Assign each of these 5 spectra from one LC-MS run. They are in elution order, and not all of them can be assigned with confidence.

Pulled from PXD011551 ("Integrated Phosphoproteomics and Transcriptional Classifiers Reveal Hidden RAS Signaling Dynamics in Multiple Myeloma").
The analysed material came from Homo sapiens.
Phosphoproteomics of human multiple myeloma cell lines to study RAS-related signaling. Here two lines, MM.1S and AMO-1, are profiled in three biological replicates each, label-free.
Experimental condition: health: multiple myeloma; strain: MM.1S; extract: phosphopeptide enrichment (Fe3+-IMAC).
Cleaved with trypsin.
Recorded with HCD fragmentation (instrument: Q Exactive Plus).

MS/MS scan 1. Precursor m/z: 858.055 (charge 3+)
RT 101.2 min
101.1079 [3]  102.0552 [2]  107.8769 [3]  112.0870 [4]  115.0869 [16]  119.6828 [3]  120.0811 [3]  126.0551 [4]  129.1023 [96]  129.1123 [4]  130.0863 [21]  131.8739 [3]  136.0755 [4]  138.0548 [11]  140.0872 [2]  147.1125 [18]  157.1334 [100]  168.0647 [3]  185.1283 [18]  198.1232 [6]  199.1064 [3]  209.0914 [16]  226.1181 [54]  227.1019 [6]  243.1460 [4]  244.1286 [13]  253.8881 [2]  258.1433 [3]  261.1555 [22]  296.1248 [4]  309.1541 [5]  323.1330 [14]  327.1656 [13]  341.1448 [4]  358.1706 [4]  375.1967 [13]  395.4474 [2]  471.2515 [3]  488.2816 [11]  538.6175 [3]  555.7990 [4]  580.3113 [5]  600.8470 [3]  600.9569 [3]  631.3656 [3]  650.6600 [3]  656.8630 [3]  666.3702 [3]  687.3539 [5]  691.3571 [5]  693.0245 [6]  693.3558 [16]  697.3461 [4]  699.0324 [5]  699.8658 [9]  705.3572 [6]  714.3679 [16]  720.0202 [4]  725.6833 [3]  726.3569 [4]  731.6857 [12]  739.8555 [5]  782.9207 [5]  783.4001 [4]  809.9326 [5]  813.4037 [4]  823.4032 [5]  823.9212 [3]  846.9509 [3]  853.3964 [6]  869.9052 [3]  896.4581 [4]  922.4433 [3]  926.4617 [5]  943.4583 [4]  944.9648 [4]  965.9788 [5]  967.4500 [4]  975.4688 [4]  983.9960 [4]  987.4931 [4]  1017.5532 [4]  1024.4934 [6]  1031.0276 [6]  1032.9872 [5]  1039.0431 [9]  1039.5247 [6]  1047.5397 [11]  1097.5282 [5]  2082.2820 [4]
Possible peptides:
- ALPQT(ph)PRPRSRS(ph)PSS(ph)PELNNK (very low, 35%)
- ALPQTPRPRS(ph)RS(ph)PSS(ph)PELNNK (very low, 25%)
- ALPQT(ph)PRPRS(ph)RSPSS(ph)PELNNK (very low, 10%)
Marked peaks, taking the likeliest candidate: [(101.1079, "immonium K"), (102.0552, "immonium E"), (112.0870, "immonium R-NH3"), (129.1023, "y1-H2O+"), (129.1123, "immonium R"), (130.0863, "y1-NH3+"), (147.1125, "y1+"), (157.1334, "a2+"), (185.1283, "b2+"), (243.1460, "y2-H2O+"), (244.1286, "y2-NH3+"), (261.1555, "y2+"), (358.1706, "y3-NH3+"), (375.1967, "y3+"), (471.2515, "y4-NH3+"), (488.2816, "y4+"), (697.3461, "y6-NH3+"), (705.3572, "b12-H3PO4++"), (783.4001, "y7-H3PO4+")]

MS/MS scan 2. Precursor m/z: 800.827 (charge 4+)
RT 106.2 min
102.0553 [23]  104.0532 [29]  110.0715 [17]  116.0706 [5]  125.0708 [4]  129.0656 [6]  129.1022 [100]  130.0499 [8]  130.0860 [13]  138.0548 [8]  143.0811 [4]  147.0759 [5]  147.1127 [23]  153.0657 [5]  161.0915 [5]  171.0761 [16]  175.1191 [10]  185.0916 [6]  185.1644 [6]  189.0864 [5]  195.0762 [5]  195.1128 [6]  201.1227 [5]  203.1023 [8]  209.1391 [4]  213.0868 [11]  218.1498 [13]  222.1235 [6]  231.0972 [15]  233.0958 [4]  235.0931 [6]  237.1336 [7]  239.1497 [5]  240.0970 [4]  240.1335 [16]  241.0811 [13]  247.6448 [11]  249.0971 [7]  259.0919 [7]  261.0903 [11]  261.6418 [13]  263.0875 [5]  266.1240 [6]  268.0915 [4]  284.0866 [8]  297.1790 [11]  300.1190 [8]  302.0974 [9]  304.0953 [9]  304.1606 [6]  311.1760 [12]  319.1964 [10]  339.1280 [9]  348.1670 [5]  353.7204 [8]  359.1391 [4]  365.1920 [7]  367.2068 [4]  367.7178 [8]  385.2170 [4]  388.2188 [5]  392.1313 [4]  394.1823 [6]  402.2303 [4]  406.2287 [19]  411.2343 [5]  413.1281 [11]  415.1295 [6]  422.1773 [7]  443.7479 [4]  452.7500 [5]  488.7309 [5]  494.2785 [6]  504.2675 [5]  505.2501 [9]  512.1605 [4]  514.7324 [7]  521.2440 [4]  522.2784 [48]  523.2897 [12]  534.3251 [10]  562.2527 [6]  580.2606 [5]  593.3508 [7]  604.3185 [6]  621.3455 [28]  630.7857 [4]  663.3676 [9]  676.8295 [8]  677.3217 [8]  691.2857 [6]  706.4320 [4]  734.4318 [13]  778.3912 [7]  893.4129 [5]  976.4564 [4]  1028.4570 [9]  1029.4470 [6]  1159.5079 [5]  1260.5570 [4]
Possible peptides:
- KQQHVISTEEGDMMETNS(ph)T(ph)DDEKSTAK with an M+1 precursor (very low, 25%)
- KQQHVISTEEGDMMET(ph)NST(ph)DDEKSTAK with an M+1 precursor (very low, 20%)
- KQQHVIS(ph)TEEGDMMETNST(ph)DDEKSTAK with an M+1 precursor (very low, 15%)
- KQQHVIST(ph)EEGDMMETNST(ph)DDEKSTAK with an M+1 precursor (very low, 15%)
Marked peaks, taking the likeliest candidate: [(102.0553, "immonium E"), (104.0532, "immonium M"), (110.0715, "immonium H"), (129.1022, "y1-H2O+"), (130.0860, "y1-NH3+"), (147.1127, "y1+"), (201.1227, "y2-NH3+"), (218.1498, "y2+"), (239.1497, "b2-H2O+"), (240.1335, "b2-NH3+"), (261.6418, "b4++"), (284.0866, "internal-EGD-H2O"), (302.0974, "internal-EGD"), (304.0953, "internal-GDM"), (311.1760, "b5++"), (319.1964, "y3+"), (365.1920, "internal-QHV"), (367.2068, "b3-H2O+"), (367.7178, "b6++"), (385.2170, "b3+"), (388.2188, "y4-H2O+"), (392.1313, "internal-MME"), (394.1823, "internal-QQH"), (402.2303, "b7-H2O++"), (406.2287, "y4+"), (411.2343, "b7++"), (452.7500, "b8-H2O++"), (488.7309, "y9-H3PO4++"), (494.2785, "a4+"), (504.2675, "b4-H2O+"), (505.2501, "b4-NH3+"), (522.2784, "b4+"), (534.3251, "y5+"), (593.3508, "a5+"), (604.3185, "b5-NH3+"), (621.3455, "b5+"), (663.3676, "y6+"), (676.8295, "b12++"), (706.4320, "a6+"), (734.4318, "b6+"), (778.3912, "y7+"), (893.4129, "y8+"), (976.4564, "y9-H3PO4+")]

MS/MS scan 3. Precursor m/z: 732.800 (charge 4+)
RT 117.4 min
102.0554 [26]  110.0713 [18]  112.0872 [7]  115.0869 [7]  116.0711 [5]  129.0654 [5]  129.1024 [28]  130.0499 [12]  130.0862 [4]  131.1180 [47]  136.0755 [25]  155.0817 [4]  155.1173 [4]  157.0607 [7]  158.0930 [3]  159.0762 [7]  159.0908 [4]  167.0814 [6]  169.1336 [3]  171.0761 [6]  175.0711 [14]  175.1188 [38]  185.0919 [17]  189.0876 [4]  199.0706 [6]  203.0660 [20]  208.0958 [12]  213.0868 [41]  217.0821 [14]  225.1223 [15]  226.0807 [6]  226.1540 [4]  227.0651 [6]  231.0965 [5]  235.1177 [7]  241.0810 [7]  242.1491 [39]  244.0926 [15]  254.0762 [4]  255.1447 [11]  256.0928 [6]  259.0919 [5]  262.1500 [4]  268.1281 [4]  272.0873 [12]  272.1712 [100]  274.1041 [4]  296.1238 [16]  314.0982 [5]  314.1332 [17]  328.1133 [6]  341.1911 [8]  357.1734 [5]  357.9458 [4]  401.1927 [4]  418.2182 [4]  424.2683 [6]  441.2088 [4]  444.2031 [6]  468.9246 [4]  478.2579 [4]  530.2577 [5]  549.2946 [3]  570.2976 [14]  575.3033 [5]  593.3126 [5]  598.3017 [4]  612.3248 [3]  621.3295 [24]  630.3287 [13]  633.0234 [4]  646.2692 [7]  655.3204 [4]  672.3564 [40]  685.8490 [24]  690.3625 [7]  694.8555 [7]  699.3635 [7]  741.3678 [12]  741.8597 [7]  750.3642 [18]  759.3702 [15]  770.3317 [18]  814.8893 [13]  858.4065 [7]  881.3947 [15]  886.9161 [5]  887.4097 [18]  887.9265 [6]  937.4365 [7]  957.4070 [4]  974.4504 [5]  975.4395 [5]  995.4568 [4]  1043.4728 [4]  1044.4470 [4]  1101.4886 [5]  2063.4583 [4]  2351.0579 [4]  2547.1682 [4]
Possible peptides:
- LQDSSDPDTGS(ph)EEEGSSRLSPPHS(ph)PR with an M+1 precursor (very low, 35%)
- LQDSSDPDT(ph)GSEEEGSSRLSPPHS(ph)PR with an M+1 precursor (very low, 35%)
- LQDSS(ph)DPDTGSEEEGSSRLSPPHS(ph)PR with an M+1 precursor (very low, 20%)
Marked peaks, taking the likeliest candidate: [(102.0554, "immonium E"), (110.0713, "immonium H"), (112.0872, "immonium R-NH3"), (158.0930, "y1-NH3+"), (175.1188, "y1+"), (225.1223, "b2-NH3+"), (242.1491, "b2+"), (255.1447, "y2-NH3+"), (256.0928, "internal-DTG-H2O"), (272.1712, "y2+"), (274.1041, "internal-DTG"), (296.1238, "internal-PDT-H2O"), (314.1332, "internal-PDT"), (328.1133, "internal-DPD"), (341.1911, "y3-H3PO4+"), (357.1734, "b3+"), (444.2031, "b4+"), (478.2579, "y4-H3PO4+"), (575.3033, "y5-H3PO4+"), (630.3287, "y12-H3PO4++"), (646.2692, "b6+"), (672.3564, "y6-H3PO4+"), (694.8555, "y13-H3PO4++"), (759.3702, "y14-H3PO4++"), (770.3317, "y6+")]

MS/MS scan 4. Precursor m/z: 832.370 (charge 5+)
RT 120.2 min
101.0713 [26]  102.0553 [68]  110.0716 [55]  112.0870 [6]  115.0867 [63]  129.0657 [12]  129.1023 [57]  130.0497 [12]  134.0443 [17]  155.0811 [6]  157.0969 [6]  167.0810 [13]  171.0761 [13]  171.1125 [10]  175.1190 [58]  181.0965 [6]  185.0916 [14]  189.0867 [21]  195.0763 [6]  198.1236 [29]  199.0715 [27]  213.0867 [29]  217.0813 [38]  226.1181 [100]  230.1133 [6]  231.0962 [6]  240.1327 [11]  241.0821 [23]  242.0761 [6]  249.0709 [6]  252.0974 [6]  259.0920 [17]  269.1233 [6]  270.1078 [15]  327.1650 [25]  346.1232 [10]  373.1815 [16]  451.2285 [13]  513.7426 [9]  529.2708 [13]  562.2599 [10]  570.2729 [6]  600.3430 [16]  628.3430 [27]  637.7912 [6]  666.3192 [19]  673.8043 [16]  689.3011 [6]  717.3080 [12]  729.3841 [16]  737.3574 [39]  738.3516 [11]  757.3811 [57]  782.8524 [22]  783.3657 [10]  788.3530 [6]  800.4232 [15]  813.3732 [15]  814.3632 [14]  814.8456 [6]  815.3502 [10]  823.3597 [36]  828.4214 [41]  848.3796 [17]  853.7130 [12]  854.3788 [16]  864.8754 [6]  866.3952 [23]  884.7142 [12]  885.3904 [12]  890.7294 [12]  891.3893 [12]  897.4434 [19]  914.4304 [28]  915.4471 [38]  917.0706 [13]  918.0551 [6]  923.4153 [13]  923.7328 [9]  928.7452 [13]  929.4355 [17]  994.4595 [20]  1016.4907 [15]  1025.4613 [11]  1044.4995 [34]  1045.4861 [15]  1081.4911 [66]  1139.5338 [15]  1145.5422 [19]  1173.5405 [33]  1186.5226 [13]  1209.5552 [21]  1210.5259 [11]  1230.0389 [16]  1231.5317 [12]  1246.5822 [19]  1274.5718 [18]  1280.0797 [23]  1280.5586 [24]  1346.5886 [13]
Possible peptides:
- TDRVGVEASEETPQTSSSSARPGT(ph)PSDHQSQEASQFER with an M+2 precursor (very low, 35%)
- TDRVGVEASEETPQTS(ph)SSSARPGTPSDHQSQEASQFER with an M+2 precursor (very low, 15%)
- TDRVGVEASEETPQTSS(ph)SSARPGTPSDHQSQEASQFER with an M+2 precursor (very low, 15%)
- TDRVGVEASEETPQTSSS(ph)SARPGTPSDHQSQEASQFER with an M+2 precursor (very low, 10%)
Marked peaks, taking the likeliest candidate: [(101.0713, "immonium Q"), (102.0553, "immonium E"), (110.0716, "immonium H"), (112.0870, "immonium R-NH3"), (129.1023, "internal-VG-CO"), (155.0811, "internal-PG"), (157.0969, "internal-VG"), (167.0810, "internal-PS-H2O"), (175.1190, "y1+"), (185.0916, "internal-PS"), (189.0867, "a2+"), (199.0715, "b2-H2O+"), (213.0867, "internal-ET-H2O"), (217.0813, "b2+"), (226.1181, "y3++"), (230.1133, "internal-QT"), (231.0962, "internal-ET"), (241.0821, "internal-EE-H2O"), (259.0920, "internal-EE"), (327.1650, "internal-TPQ"), (346.1232, "internal-SEE"), (373.1815, "b3+"), (451.2285, "y3+"), (513.7426, "b10-H2O++"), (529.2708, "b5+"), (562.2599, "y4-NH3+"), (600.3430, "a6+"), (628.3430, "b6+"), (637.7912, "b12++"), (666.3192, "y5+"), (673.8043, "y11++"), (729.3841, "a7+"), (737.3574, "y6+"), (757.3811, "b7+"), (800.4232, "a8+"), (814.3632, "y14-H2O++"), (814.8456, "y14-NH3++"), (815.3502, "y14-NH3++ iso1"), (823.3597, "y14++"), (828.4214, "b8+"), (848.3796, "y7-H2O+"), (864.8754, "y15-H3PO4++"), (866.3952, "y7+"), (897.4434, "b9-H2O+"), (915.4471, "b9+"), (994.4595, "y8+"), (1044.4995, "b10+"), (1081.4911, "y9+"), (1145.5422, "a11+"), (1173.5405, "b11+"), (1209.5552, "y10+"), (1246.5822, "a12+"), (1274.5718, "b12+"), (1280.0797, "y24-H3PO4++"), (1346.5886, "y11+")]

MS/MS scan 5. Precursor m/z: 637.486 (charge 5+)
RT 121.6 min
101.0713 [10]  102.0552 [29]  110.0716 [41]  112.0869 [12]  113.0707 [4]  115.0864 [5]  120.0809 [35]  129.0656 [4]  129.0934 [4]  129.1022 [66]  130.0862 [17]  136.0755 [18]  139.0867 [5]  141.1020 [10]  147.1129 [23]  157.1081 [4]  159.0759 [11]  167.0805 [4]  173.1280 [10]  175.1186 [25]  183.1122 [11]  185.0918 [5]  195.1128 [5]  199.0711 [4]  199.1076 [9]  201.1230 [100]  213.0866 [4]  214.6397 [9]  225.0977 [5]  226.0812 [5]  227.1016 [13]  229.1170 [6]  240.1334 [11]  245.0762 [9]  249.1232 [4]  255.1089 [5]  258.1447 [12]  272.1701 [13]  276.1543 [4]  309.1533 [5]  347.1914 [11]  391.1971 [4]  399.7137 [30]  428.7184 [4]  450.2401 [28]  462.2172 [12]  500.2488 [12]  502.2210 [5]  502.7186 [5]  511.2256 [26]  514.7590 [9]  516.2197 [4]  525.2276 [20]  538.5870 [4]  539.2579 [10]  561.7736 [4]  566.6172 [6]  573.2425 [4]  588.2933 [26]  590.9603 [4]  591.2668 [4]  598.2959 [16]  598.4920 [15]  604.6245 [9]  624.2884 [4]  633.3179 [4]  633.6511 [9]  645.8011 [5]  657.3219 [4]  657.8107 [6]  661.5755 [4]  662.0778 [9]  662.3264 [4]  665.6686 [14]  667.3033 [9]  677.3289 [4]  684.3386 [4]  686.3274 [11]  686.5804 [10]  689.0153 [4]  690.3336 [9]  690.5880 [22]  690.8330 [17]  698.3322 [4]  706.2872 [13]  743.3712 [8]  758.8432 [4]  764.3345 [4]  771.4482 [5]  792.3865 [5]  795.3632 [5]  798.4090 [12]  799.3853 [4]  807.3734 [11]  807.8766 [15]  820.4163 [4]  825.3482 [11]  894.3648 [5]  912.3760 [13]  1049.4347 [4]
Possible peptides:
- DLDRPES(ph)QS(ph)PKRPPEDFETPSGERPR with an M+1 precursor (high, 99%)
Mods: phosphorylation on S7 and phosphorylation on S9 | Chemical formula: C127H202N40O52P2 | Stretches of unproven order: D1-L2, D3-R4, P5-S9, K11-R12, P14-E15, P20-E23
Marked peaks: [(101.0713, "immonium Q"), (102.0552, "immonium E"), (112.0869, "immonium R-NH3"), (120.0809, "immonium F"), (157.1081, "y1-H2O+"), (175.1186, "y1+"), (201.1230, "a2+"), (214.6397, "y3++"), (229.1170, "b2+"), (272.1701, "y2+"), (391.1971, "y7-NH3++"), (399.7137, "y7++"), (450.2401, "y8++"), (462.2172, "b8-H3PO4++"), (500.2488, "b4+"), (514.7590, "y9++"), (538.5870, "y14+++"), (588.2933, "y10++"), (633.3179, "y16+++"), (633.6511, "y16+++ iso1"), (645.8011, "y11++"), (665.6686, "y17+++"), (684.3386, "y6-NH3+"), (758.8432, "y13++"), (795.3632, "b7-H3PO4+"), (798.4090, "y7+"), (807.3734, "y14++"), (807.8766, "y14++ iso1"), (825.3482, "b13-NH3++")]